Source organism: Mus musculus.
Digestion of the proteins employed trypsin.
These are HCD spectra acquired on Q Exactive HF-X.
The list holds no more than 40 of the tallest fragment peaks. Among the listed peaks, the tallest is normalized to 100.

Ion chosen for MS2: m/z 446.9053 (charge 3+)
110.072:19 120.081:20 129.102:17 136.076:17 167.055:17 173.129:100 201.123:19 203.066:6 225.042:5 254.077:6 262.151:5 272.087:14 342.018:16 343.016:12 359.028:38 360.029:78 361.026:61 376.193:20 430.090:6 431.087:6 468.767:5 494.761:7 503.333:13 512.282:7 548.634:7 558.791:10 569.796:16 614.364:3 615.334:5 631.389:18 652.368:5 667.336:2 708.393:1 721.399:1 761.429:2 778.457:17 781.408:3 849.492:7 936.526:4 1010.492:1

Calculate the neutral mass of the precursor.
A neutral mass of 1337.694 Da follows from (m/z − 1.00728) × 3.

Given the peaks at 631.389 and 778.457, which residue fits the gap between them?
The gap is 147.068, which matches phenylalanine (F), residue mass 147.068.

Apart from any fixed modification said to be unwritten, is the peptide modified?
Negative.

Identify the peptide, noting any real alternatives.
1. SLDSSAFQISRK (0.99)

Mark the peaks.
120.081 → immonium F
129.102 → y1-H2O
173.129 → a2
201.123 → b2
468.767 → y8^2
503.333 → y4
512.282 → y9^2
569.796 → y10^2
614.364 → y5-NH3
631.389 → y5
761.429 → y6-NH3
778.457 → y6
849.492 → y7
936.526 → y8

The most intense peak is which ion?
That peak, m/z 173.129, is a2: the first 2 residues (SL), charge 1+, minus CO.

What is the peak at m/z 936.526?
m/z 936.526 is due to y8, that is, the last 8 residues (SAFQISRK), charge 1+.

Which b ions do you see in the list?
b2.

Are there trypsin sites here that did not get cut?
1 (after R11).